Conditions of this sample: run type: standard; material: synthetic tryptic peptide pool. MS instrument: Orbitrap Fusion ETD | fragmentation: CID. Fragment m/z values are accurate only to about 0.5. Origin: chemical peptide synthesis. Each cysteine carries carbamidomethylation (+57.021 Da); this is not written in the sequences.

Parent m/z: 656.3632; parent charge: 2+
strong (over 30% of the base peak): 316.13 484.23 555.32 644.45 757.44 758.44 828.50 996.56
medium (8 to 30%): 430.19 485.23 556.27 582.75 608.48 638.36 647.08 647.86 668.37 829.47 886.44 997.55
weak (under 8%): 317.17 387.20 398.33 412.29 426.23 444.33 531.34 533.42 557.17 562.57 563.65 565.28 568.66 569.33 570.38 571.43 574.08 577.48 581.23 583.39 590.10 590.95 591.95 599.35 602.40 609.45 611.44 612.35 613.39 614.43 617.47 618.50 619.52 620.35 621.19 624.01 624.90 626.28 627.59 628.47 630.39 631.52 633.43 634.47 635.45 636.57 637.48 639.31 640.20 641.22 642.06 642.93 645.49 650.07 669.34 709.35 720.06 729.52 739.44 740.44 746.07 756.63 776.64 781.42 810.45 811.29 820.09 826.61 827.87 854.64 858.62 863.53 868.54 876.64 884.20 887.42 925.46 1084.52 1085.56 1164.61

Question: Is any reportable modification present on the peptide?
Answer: Modifications to report: none.

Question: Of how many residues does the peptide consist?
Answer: Peptide length = 13 residues.

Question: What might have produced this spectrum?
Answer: VKESSIIAPAPAE
Confidence in the match: very strong
Alternatives: -

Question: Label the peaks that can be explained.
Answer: y6 at 555.32 | b7 at 757.44 | b8 at 828.50 | y5 at 484.23 | b10 at 996.56 | y3 at 316.13 | b6 at 644.45 | b7 13C at 758.44 | precursor-H2O++ at 647.08 | b8 13C at 829.47 | b10 13C at 997.55 | y6 13C at 556.27 | y5 13C at 485.23 | y7 at 668.37 | b12++ at 582.75 | b6 13C at 645.49 | b7-H2O at 739.44 | y11 at 1084.52 | b8-H2O at 810.45 | y9 at 868.54 | b9 at 925.46 | y8 at 781.42 | b5 at 531.34 | y4 at 387.20 | b12 at 1164.61 | b4-H2O at 426.23 | y7 13C at 669.34 | y11 13C at 1085.56 | b8-H2O 13C at 811.29 | b4 at 444.33

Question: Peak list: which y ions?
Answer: y3, y4, y5, y6, y7, y8, y9 and y11.